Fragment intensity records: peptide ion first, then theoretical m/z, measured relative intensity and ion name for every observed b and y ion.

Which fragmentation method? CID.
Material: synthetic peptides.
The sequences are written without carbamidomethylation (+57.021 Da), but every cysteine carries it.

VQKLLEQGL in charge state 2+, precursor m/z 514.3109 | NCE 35
189.123	108	y2
228.134	415	b2
235.160	2	b4^2
317.182	146	y3
356.224	141	b6^2
356.229	141	b3
420.253	173	b7^2
446.225	341	y4
448.764	204	b8^2
464.777	149	y8^2
469.313	200	b4
559.309	171	y5
582.397	694	b5
672.393	318	y6
711.440	268	b6
800.488	999	y7
839.499	149	b7
896.520	37	b8
928.546	54	y8

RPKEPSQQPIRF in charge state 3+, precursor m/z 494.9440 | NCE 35
166.086	27	y1
218.139	1	y3^2
254.161	163	b2
256.153	17	b4^2
266.666	127	y4^2
304.679	61	b5^2
322.187	135	y2
348.195	75	b6^2
382.256	84	b3
394.724	101	y6^2
412.225	186	b7^2
435.271	63	y3
438.240	23	y7^2
476.254	321	b8^2
486.767	152	y8^2
511.299	150	b4
524.780	27	b9^2
532.324	999	y4
551.288	11	y9^2
581.322	50	b10^2
608.352	20	b5
615.336	35	y10^2
659.373	28	b11^2
660.383	297	y5
663.862	115	y11^2
695.383	27	b6
788.441	110	y6
823.442	48	b7
875.473	32	y7
951.501	37	b8
972.526	27	y8
1048.553	1	b9
1101.569	4	y9
1326.716	1	y11

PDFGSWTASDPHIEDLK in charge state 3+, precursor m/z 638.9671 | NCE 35
188.116	1	y3^2
213.087	49	b2
260.197	399	y2
309.179	4	y5^2
360.155	40	b3
375.224	33	y3
377.708	39	y6^2
417.177	36	b4
426.235	999	y7^2
483.748	23	y8^2
504.209	91	b5
504.266	91	y4
527.264	39	y9^2
562.783	43	y10^2
613.307	81	y11^2
617.350	123	y5
649.775	32	b12^2
690.288	42	b6
706.318	90	b13^2
706.346	90	y12^2
749.862	60	y13^2
754.409	56	y6
770.839	18	b14^2
778.373	216	y14^2
791.336	44	b7
828.352	940	b15^2
851.462	299	y7
851.907	299	y15^2
862.373	42	b8
884.894	16	b16^2
909.421	122	y16^2
949.405	20	b9
966.489	47	y8
1053.521	50	y9
1064.432	634	b10
1124.558	16	y10
1161.485	1	b11
1225.606	8	y11
1411.628	2	b13
1411.685	2	y12

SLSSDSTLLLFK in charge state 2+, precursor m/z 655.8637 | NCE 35
201.123	123	b2
288.155	66	b3
294.181	244	y2
367.744	2	y6^2
375.187	11	b4
407.265	257	y3
411.260	1	y7^2
468.774	20	y8^2
490.214	70	b5
512.290	3	y9^2
520.349	224	y4
577.246	26	b6
612.348	12	y11^2
633.433	98	y5
678.294	17	b7
734.481	96	y6
791.378	57	b8
821.513	237	y7
904.462	92	b9
936.540	190	y8
1017.546	123	b10
1023.572	256	y9
1110.604	999	y10
1164.615	60	b11
1223.688	1	y11

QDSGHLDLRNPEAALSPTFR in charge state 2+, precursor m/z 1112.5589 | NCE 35
322.187	1	y2
331.125	1	b3
388.146	1	b4
423.235	3	y3
520.288	14	y4
525.205	2	b5
568.776	1	b10^2
601.812	1	y11^2
607.320	14	y5
617.302	3	b11^2
638.289	8	b6
717.342	4	b13^2
720.404	7	y6
736.404	413	y13^2
753.316	36	b7
791.441	14	y7
793.918	10	y14^2
850.460	7	y15^2
852.919	4	b16^2
862.478	79	y8
866.400	9	b8
918.989	16	y16^2
947.500	15	y17^2
951.969	4	b18^2
991.521	999	y9
1022.501	10	b9
1025.503	6	b19^2
1048.530	27	y19^2
1088.573	71	y10
1136.544	14	b10
1202.616	43	y11
1233.597	2	b11
1358.718	8	y12
1362.640	23	b12
1433.677	3	b13
1471.802	266	y13
1504.714	3	b14
1586.828	5	y14
1617.798	8	b15
1704.830	5	b16
1801.883	1	b17
1893.993	1	y17

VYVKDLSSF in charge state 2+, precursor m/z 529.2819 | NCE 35
166.086	81	y1
245.655	1	b4^2
253.118	97	y2
263.139	384	b2
303.168	1	b5^2
340.150	72	y3
359.710	1	b6^2
362.207	87	b3
398.216	8	y7^2
403.226	5	b7^2
446.742	16	b8^2
453.234	7	y4
479.748	34	y8^2
490.302	16	b4
568.261	27	y5
605.329	14	b5
696.356	261	y6
718.413	164	b6
795.425	999	y7
805.445	151	b7
892.477	186	b8
958.488	61	y8

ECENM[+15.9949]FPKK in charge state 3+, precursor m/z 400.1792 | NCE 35
147.113	7	y1
186.634	12	y3^2
260.168	175	y4^2
275.208	2	y2
290.081	11	b2
333.686	154	y5^2
372.261	12	y3
390.707	579	y6^2
419.123	2	b3
455.229	999	y7^2
519.329	4	y4
526.712	10	b8^2
535.244	16	y8^2
680.201	5	b5
827.270	1	b6

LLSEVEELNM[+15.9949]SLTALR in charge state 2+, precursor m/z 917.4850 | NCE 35
288.203	131	y2
314.207	19	b3
359.240	379	y3
443.250	65	b4
460.288	842	y4
461.245	151	y8^2
517.787	3	y9^2
542.318	134	b5
573.372	276	y5
582.308	10	y10^2
646.829	33	y11^2
660.404	730	y6
671.361	214	b6
696.364	48	y12^2
760.885	21	y13^2
800.404	410	b7
804.401	294	y14^2
807.439	481	y7
860.943	40	y15^2
913.488	2	b8
921.482	65	y8
1027.531	159	b9
1034.566	744	y9
1163.609	856	y10
1174.566	337	b10
1261.598	156	b11
1292.651	999	y11
1374.682	388	b12
1391.720	213	y12
1475.730	302	b13
1520.762	23	y13
1546.767	207	b14
1607.795	77	y14
1659.851	331	b15

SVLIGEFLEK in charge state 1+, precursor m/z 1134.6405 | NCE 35
389.239	79	y3
413.276	71	b4
470.297	21	b5
536.308	685	y4
599.340	104	b6
665.350	179	y5
722.372	999	y6
746.408	370	b7
835.456	503	y7
859.492	170	b8
948.540	785	y8
988.535	133	b9
1047.609	31	y9

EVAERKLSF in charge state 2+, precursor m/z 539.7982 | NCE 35
166.086	130	y1
229.118	109	b2
253.118	471	y2
300.155	51	b3
325.703	141	y5^2
357.201	19	b6^2
366.202	34	y3
413.743	487	b7^2
425.743	999	y7^2
429.198	190	b4
457.259	498	b8^2
475.277	739	y8^2
494.297	87	y4
585.299	86	b5
650.398	425	y5
713.394	254	b6
779.441	167	y6
826.478	446	b7
850.478	729	y7
913.510	63	b8
949.547	28	y8

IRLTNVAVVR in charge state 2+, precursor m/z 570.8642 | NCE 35
175.119	300	y1
270.192	177	b2
272.184	37	y5^2
274.187	61	y2
299.687	11	b5^2
329.206	15	y6^2
349.221	87	b6^2
373.256	78	y3
383.277	40	b3
384.740	85	b7^2
434.274	51	b8^2
436.272	27	y8^2
444.293	244	y4
483.808	59	b9^2
484.324	59	b4
514.322	223	y9^2
543.361	305	y5
598.367	88	b5
657.404	202	y6
697.436	138	b6
758.452	385	y7
768.473	361	b7
867.541	570	b8
871.536	999	y8
966.609	611	b9
1027.637	5	y9

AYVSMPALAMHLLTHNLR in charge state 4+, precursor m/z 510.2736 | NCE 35
214.122	1	y5^3
235.108	464	b2
270.156	2	y4^2
288.203	1	y2
289.512	53	y7^3
320.680	2	y5^2
334.176	145	b3
335.198	35	y8^3
377.222	4	y6^2
402.557	9	y10^3
421.208	29	b4
433.764	3	y7^2
440.252	7	y11^3
496.282	999	y13^3
502.293	13	y8^2
539.305	5	y4
552.249	34	b5
567.814	18	y9^2
568.973	11	y15^3
586.783	1	b11^2
640.353	6	y5
643.325	2	b12^2
649.301	1	b6
656.350	84	y17^3
659.874	38	y11^2
695.393	20	y12^2
720.339	6	b7
743.919	755	y13^2
753.437	2	y6
809.439	127	y14^2
833.423	1	b8
852.955	99	y15^2
866.521	1	y7
904.460	2	b9
1134.620	1	y9

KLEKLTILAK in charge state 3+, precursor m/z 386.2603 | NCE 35
147.113	145	y1
166.121	3	y3^2
186.118	27	b3^2
218.150	71	y2
222.663	20	y4^2
242.186	37	b2
250.166	31	b4^2
273.186	60	y5^2
306.708	110	b5^2
329.729	263	y6^2
331.234	289	y3
357.231	114	b6^2
371.229	236	b3
393.776	47	y7^2
413.773	46	b7^2
444.318	268	y4
458.297	156	y8^2
499.324	250	b4
505.834	156	b9^2
514.839	999	y9^2
545.366	322	y5
612.408	44	b5
658.450	103	y6
713.456	7	b6
786.545	19	y7
826.540	9	b7
915.587	3	y8
939.624	3	b8